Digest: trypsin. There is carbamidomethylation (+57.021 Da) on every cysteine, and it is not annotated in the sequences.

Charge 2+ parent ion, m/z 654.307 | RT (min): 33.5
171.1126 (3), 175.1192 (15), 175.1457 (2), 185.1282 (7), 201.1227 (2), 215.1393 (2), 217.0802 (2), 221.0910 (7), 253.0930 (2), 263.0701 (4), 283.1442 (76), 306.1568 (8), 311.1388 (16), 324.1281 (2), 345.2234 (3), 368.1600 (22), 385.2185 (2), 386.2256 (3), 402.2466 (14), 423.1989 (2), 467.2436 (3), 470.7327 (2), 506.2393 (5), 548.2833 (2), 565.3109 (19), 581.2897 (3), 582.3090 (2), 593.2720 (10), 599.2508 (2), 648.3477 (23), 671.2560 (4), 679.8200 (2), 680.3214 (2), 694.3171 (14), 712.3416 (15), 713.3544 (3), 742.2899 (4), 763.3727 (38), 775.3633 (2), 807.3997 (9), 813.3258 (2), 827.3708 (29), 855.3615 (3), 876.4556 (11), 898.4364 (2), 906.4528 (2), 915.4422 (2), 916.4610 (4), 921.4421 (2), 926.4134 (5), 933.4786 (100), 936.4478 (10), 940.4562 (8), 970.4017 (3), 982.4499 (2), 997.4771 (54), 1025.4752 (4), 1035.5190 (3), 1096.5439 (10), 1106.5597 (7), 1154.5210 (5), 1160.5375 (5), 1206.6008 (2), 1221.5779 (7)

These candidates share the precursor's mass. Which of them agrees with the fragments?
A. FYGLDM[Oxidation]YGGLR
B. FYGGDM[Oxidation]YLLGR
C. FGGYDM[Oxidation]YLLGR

A
The b and y ion matches total 12 for A, 8 for B and 3 for C.

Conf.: near certain, 99%
Assignments: 933.48: y(9)-CH4SO, 283.14: a(2), 997.48: y(9), 763.37: y(7)-CH4SO, 827.37: y(7), 648.35: y(6)-CH4SO, 368.16: b(3), 565.31: y(5), 311.14: b(2), 175.12: y(1), 712.34: y(6), 402.25: y(4), 876.46: y(8)-CH4SO, 1096.54: y(10)-CH4SO, 940.46: y(8), 221.09: int. YG, 1160.54: y(10), 263.07: int. DM[Oxidation], 345.22: y(3), 171.11: int. GL, 548.28: y(5)-NH3, 385.22: y(4)-NH3, 470.73: y(8)^2+